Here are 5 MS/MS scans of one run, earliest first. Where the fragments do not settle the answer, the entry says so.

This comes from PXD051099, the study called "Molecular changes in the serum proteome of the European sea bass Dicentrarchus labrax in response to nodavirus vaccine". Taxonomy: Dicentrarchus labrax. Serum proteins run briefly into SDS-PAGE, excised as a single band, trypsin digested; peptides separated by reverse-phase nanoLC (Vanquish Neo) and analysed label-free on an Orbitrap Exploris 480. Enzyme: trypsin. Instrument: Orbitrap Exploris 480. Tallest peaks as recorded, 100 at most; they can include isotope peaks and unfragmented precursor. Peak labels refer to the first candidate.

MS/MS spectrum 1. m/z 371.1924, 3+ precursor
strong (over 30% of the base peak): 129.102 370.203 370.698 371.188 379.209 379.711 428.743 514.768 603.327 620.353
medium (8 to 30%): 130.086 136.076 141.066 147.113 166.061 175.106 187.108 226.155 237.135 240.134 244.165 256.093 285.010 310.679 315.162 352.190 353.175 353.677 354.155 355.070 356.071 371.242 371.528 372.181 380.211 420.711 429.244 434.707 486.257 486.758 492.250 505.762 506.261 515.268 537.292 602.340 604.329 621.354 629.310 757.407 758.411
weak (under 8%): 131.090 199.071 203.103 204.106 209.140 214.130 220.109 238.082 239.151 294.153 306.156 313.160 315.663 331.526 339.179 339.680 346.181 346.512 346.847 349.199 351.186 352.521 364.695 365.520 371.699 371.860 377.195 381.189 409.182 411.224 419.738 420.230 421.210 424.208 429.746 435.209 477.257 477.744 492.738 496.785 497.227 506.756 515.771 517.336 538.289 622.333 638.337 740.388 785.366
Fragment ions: y1 +K (147.113) | y2 +P (244.165) | y5 +GRY (620.353) | y5(2+) (310.679) | y6 +H (757.407) | y6(2+) (379.209) | y7(2+) +V (428.743) | y8(2+) +D (486.257) | y9(2+) +G (514.768) | b2 +T[Dehydrated]G (141.066) | b3 +D (256.093) | b7(2+) (353.175) | b8(2+) +Y (434.707) | y1-H2O (129.102) | y1-NH3 (130.086) | y2-H2O (226.155) | y5-NH3 (603.327) | y6-NH3 (740.388) | y7-NH3(2+) (420.230) | y8-H2O(2+) (477.257) | y8-NH3(2+) (477.744) | y9-H2O(2+) (505.762) | b3-H2O (238.082) | precursor-NH3(3+) (365.520) | internal VH-CO (209.140) | internal GR (214.130) | internal VH (237.135) | internal HGR (351.186) | internal GRY (377.195) | internal GDVH (409.182) | imm(Y) (136.076) | y1-NH3 M+1 (131.090) | b7(2+) M+1 (353.677) | y6(2+) M+1 (379.711) | y6(2+) M+2 (380.211) | y7(2+) M+1 (429.244) | y7(2+) M+2 (429.746) | b8(2+) M+1 (435.209) | y8(2+) M+1 (486.758) | y9-H2O(2+) M+1 (506.261) | y9(2+) M+1 (515.268) | y9(2+) M+2 (515.771) | y5-NH3 M+1 (604.329) | y5 M+1 (621.354) | y6 M+1 (758.411)
Candidate peptides:
- T[Dehydrated]GDVHGRYPK (fairly high, 90%)
Modifications: dehydration on T1
Molecular formula: C49H74N16O14
Residues the ladder does not order: G6-R7

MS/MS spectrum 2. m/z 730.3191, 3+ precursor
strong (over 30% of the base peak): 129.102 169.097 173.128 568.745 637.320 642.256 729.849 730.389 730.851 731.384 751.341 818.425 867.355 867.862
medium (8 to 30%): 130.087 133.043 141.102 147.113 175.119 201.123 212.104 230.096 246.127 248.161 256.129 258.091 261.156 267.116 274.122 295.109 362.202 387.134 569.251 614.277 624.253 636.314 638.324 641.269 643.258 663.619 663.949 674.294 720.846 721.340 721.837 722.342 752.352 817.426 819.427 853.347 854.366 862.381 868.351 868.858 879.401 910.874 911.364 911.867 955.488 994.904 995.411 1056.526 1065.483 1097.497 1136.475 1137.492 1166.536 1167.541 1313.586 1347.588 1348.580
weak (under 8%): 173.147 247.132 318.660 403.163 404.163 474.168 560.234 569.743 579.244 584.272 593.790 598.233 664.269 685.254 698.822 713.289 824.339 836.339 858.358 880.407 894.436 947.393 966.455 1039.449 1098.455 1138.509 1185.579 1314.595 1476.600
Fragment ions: y1 +K (147.113) | y6 (636.314) | y6(2+) (318.660) | y7 +N[Deamidated] (751.341) | y8 +Q (879.401) | y10 +PC[Carbamidomethyl] (1136.475) | y10(2+) (568.745) | y12 +PN (1347.588) | y12(2+) (674.294) | y15(2+) +PC[Carbamidomethyl]E (867.355) | y16(2+) +S (910.874) | y18(2+) +PA (994.904) | y18(3+) (663.619) | b2 +SL (201.123) | y1-H2O (129.102) | y1-NH3 (130.087) | y8-NH3 (862.381) | y10-NH3(2+) (560.234) | y15-H2O(2+) (858.358) | a2 (173.128) | internal PAS (256.129) | internal PC[Carbamidomethyl]E (387.134) | internal SPC[Carbamidomethyl]E (474.168) | internal PC[Carbamidomethyl]EPN (598.233) | internal PASPC[Carbamidomethyl]E (642.256) | imm(C(cam)) (133.043) | y10(2+) M+1 (569.251) | internal PASPC[Carbamidomethyl]E M+1 (643.258) | y18(3+) M+1 (663.949) | y15(2+) M+1 (867.862) | y8 M+1 (880.407) | y18(2+) M+1 (995.411) | y12 M+1 (1348.580)
Candidate peptides:
- SLPASPC[Carbamidomethyl]EPNPC[Carbamidomethyl]QN[Deamidated]GGSC[Carbamidomethyl]KK (high, 99%)
Modifications: carbamidomethylation on C7, carbamidomethylation on C12, deamidation on N14 and carbamidomethylation on C18
Molecular formula: C87H141N27O33S3
Residues the ladder does not order: S1-L2, P3-A4, P6-E8, P9-N10, P11-C12, G15-K19

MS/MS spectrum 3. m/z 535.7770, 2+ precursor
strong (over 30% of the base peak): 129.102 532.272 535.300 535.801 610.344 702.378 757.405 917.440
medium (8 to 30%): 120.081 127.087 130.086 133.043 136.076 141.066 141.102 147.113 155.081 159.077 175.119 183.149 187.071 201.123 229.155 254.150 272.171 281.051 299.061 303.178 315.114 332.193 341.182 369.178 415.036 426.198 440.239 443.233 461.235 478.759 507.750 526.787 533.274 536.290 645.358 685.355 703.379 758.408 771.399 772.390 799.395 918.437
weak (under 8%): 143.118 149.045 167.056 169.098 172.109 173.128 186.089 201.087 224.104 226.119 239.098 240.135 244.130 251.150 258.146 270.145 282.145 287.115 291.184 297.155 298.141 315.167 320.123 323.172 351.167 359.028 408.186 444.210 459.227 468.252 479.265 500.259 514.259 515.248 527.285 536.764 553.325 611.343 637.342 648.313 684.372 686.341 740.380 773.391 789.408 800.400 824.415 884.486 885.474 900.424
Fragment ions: y1 +K (147.113) | y3 +GQ (332.193) | y4 +E (461.235) | y5 +A (532.272) | y6 +I (645.358) | y7 +G (702.378) | y8 +S[Dehydrated] (771.399) | y9 +L (884.486) | y10(2+) +D (500.259) | b2 +AD (187.071) | b4 +LS[Dehydrated] (369.178) | b5 +G (426.198) | y1-H2O (129.102) | y1-NH3 (130.086) | y2-NH3 (258.146) | y3-NH3 (315.167) | y4-NH3 (444.210) | y5-H2O (514.259) | y5-NH3 (515.248) | y7-H2O (684.372) | y7-NH3 (685.355) | b3-H2O (282.145) | b4-H2O (351.167) | b5-H2O (408.186) | a2 (159.077) | a4 (341.182) | internal LS[Dehydrated]G (240.135) | internal DLS[Dehydrated] (298.141) | y5 M+1 (533.274) | y7 M+1 (703.379)
Candidate peptides:
- ADLS[Dehydrated]GIAEGQK (low, 55%)
- AD[Dehydrated]LSGIAEGQK (very low, 5%)
Localization is not certain.

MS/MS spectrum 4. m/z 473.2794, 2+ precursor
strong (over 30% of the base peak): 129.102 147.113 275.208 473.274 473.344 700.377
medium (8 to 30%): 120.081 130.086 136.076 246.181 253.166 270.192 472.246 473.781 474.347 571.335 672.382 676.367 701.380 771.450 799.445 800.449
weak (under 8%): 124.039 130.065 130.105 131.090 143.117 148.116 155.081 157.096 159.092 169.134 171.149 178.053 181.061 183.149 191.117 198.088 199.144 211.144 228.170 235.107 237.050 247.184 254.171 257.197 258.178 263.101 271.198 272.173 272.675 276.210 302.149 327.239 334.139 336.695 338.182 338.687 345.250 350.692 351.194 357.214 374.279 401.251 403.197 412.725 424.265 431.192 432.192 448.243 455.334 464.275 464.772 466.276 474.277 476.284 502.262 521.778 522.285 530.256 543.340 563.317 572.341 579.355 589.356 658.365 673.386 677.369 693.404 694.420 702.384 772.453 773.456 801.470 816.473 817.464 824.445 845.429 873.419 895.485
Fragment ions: y1 +K (147.113) | y2 +V (246.181) | y6 (676.367) | y6(2+) (338.687) | b2 +LR (270.192) | b4 +PG (424.265) | b5 +F (571.335) | b6 +E (700.377) | b6(2+) (350.692) | b7 +V (799.445) | y1-H2O (129.102) | y1-NH3 (130.086) | y2-H2O (228.170) | y3-H2O (357.214) | b2-NH3 (253.166) | a5 (543.340) | a6 (672.382) | a7 (771.450) | precursor-H2O(2+) (464.275) | internal PG (155.081) | internal PGF (302.149) | internal GFE (334.139) | internal PGFE (431.192) | imm(F) (120.081) | y1-H2O M+1 (130.105) | y1-NH3 M+1 (131.090) | y1 M+1 (148.116) | y2 M+1 (247.184) | b2-NH3 M+1 (254.171) | b2 M+1 (271.198) | b6(2+) M+1 (351.194) | internal PGFE M+1 (432.192) | precursor-H2O(2+) M+1 (464.772) | b5 M+1 (572.341) | a6 M+1 (673.386) | y6 M+1 (677.369) | b6 M+1 (701.380) | b6 M+2 (702.384) | a7 M+1 (772.453) | a7 M+2 (773.456) | b7 M+1 (800.449)
Candidate peptides:
- LRPGFEVK (fairly high, 95%)
Modifications: none
Molecular formula: C44H72N12O11
Residues the ladder does not order: L1-R2, P3-G4

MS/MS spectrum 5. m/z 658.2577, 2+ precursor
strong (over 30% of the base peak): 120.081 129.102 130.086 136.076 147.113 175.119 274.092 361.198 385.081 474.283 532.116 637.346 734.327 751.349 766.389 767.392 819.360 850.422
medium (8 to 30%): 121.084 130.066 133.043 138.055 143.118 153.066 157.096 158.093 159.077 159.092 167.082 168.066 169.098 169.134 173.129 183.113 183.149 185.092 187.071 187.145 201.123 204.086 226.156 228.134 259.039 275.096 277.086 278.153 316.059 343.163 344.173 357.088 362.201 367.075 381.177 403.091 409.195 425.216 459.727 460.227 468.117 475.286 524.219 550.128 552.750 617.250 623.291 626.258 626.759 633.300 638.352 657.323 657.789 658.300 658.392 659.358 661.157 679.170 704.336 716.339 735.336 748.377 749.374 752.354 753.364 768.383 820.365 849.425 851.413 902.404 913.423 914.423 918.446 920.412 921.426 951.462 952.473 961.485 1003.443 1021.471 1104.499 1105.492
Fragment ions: y1 +R (175.119) | y2 +W (361.198) | y3 +L (474.283) | y4 +Y (637.346) | y5 +E (766.389) | y6 +M[Oxidation] (913.423) | b2 +C[Pyro-carbamidomethyl]D (259.039) | b3 +G (316.059) | b4 +S (403.091) | b5 +M[Oxidation] (550.128) | b6 +E (679.170) | y1-NH3 (158.093) | y2-NH3 (344.173) | y5-H2O (748.377) | y6-CH4SO (849.425) | b4-H2O (385.081) | b5-H2O (532.116) | b6-H2O (661.157) | precursor-CH4SO(2+) (626.258) | imm(Y) (136.076) | imm(W) (159.092) | y2 M+1 (362.201) | y3 M+1 (475.286) | precursor-CH4SO(2+) M+1 (626.759) | y4 M+1 (638.352) | y5-H2O M+1 (749.374) | y5 M+1 (767.392) | y6 M+1 (914.423)
Candidate peptides:
- C[Pyro-carbamidomethyl]DGSM[Oxidation]EYLWR (medium, 75%)